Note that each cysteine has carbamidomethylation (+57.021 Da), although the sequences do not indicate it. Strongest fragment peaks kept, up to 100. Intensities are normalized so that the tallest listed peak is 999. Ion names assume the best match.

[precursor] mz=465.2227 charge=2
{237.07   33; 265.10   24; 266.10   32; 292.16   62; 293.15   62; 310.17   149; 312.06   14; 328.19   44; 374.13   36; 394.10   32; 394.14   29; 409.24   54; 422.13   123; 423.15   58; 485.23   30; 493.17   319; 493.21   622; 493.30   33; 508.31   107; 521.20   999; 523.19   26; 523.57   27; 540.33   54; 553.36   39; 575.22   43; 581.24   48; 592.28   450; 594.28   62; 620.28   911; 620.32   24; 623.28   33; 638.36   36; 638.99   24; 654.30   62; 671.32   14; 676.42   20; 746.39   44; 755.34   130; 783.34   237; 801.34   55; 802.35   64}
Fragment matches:
310.17  y2
409.24  y3
508.31  y4
422.13  b3
521.20  b4
620.28  b5
783.34  b6
292.16  y2-H2O
293.15  y2-NH3
394.14  a3
493.21  a4
592.28  a5
755.34  a6
Interpretation: M(+15.99)YE(-18.01)VVYK, good
Mods: oxidation on M1 and dehydration on E3
Molecular formula: C44H64N8O12S
Theoretical neutral mass: 928.4364 Da
Precursor mass error: -6.0 ppm
Precursor neutral mass: 928.431 Da
Residues the ladder does not order: M1-E3

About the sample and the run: The biological source of the sample is Mus musculus. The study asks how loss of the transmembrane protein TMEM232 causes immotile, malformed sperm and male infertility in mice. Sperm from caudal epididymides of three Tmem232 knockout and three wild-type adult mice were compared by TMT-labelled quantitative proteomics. Recorded for this sample: material: sperm from caudal epididymis; time: 8 weeks old; multiplexed genotypes: Tmem232 knockout and wild type. Digestion enzyme: trypsin. The mass spectrometer used for acquisition was timsTOF Pro. The software merged each recognised isotope cluster into one peak at charge 1.